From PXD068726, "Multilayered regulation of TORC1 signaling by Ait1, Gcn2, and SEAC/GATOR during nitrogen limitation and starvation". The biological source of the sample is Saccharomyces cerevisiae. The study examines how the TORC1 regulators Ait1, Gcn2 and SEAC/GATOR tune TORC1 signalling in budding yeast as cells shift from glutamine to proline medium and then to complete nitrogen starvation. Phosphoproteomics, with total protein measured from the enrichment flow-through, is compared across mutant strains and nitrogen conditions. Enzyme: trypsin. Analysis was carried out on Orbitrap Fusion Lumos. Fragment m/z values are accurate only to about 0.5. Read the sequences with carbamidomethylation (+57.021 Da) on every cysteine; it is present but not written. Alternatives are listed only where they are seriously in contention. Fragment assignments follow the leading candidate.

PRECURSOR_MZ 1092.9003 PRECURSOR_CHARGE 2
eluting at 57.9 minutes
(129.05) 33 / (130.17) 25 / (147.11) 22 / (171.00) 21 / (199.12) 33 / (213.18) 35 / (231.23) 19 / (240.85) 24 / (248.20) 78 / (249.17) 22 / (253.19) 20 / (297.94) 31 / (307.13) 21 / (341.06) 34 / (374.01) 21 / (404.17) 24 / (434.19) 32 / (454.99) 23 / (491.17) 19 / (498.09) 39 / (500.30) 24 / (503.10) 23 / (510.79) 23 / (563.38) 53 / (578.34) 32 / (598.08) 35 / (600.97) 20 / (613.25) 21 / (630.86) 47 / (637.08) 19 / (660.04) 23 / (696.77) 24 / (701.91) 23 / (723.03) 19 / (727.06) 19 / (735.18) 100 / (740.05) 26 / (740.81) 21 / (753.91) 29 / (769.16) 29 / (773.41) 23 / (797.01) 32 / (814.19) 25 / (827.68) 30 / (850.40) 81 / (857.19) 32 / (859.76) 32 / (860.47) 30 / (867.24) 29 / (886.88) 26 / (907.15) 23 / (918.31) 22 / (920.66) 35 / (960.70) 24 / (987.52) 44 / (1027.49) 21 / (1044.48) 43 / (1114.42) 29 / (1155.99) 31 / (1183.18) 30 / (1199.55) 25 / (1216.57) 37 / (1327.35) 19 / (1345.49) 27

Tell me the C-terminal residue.
Lysine [K].

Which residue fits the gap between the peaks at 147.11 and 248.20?
Measured gap 101.09 versus residue mass 101.05: a match to threonine (T).

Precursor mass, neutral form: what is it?
The m/z less the proton mass (1.00728), all multiplied by 2, is 2183.786 Da.

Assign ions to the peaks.
- 129.05: y1-18
- 147.11: y1
- 171.00: b2
- 231.23: y2-17
- 248.20: y2
- 434.19: y4
- 498.09: b5-98
- 563.38: y5
- 578.34: b5-18
- 613.25: b6-98
- 735.18: y7
- 850.40: y8
- 859.76: y16^2+
- 920.66: b18-98^2+
- 987.52: y9
- 1027.49: y10-17 or y19-18^2+
- 1044.48: y10
- 1199.55: y12-17
- 1216.57: y12
- 1345.49: y13

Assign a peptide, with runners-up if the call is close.
1) LGS(ph)EEDEEGDGHDGDEGETK: near certain

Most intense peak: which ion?
The signal at m/z 735.18 is annotated y7: the last 7 residues (GDEGETK), charge 1+.

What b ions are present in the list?
b2.

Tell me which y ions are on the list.
y1, y2, y4, y5, y7, y8, y9, y10, y12, y13 and y16.